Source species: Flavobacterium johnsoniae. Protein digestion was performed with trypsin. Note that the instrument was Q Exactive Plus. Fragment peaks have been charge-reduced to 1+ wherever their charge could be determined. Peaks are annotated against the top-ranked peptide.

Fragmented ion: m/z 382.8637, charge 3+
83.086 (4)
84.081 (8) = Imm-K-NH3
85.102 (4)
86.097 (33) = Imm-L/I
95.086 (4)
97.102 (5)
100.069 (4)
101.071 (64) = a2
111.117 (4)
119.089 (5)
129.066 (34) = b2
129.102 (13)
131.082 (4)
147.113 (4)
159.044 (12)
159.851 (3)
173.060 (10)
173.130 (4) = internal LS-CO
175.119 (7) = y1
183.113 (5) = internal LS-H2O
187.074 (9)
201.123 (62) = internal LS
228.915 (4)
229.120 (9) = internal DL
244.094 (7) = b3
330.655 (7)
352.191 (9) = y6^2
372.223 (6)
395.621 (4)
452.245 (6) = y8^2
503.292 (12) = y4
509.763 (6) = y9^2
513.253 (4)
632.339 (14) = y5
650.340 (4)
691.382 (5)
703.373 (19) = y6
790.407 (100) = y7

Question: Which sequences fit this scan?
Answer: GADLSAEEKAR [0.99]

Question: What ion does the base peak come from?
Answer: The peak at m/z 790.407 comes from y7, that is, the last 7 residues (SAEEKAR), charge 1+.

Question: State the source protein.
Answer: Hexosaminidase (SAMN05444388_10225, A0A1M5ICL6), residues 448 to 458.